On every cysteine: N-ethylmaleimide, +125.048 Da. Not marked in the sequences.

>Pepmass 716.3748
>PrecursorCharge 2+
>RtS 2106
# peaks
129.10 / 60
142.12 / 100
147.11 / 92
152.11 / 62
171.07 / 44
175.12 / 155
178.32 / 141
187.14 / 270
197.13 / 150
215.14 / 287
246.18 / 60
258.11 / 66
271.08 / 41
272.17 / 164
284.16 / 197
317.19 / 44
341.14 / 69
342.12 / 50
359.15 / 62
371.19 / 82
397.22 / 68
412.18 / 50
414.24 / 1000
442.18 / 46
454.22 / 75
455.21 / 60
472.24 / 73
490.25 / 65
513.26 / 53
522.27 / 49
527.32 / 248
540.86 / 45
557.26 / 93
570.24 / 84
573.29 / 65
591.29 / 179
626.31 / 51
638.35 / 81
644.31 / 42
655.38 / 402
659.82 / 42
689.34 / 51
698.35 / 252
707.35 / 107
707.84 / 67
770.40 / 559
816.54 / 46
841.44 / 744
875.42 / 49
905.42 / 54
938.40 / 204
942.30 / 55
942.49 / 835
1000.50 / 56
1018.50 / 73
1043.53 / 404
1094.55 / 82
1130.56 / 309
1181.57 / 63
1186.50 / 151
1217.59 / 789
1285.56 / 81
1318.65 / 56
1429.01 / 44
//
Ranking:
1) LTSSTTADQLPAAR: near certain
Mods: none
Molecular formula: C59H102N18O23
Neutral mass: 1430.735 Da
Annotation: {"y4": 414.24, "y9": 942.49, "y12": 1217.59, "y8": 841.44, "y7": 770.40, "y10": 1043.53, "y6": 655.38, "y11": 1130.56, "b2": 215.14, "a2": 187.14, "y5": 527.32, "b3-H2O": 284.16, "b6": 591.29, "y1": 175.12, "b2-H2O": 197.13, "b4-H2O": 371.19, "y6-NH3": 638.35, "internal-DQLP": 454.22, "b5-H2O": 472.24, "b10": 1018.50, "y4-NH3": 397.22, "b5": 490.25, "b6-H2O": 573.29, "b10-H2O": 1000.50, "y13": 1318.65, "b9": 905.42, "y10-H2O++": 513.26, "y10++": 522.27, "y3": 317.19, "y13++": 659.82, "b7-H2O": 644.31}

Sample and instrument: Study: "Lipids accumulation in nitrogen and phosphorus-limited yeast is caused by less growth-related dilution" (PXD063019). The study's record names Yarrowia lipolytica and Rhodotorula toruloides. Sample details: strain: IFO0880; material: cells; method: label-free data-dependent acquisition, Orbitrap Fusion Lumos. Proteolysis was carried out with trypsin. The method of fragmentation was HCD.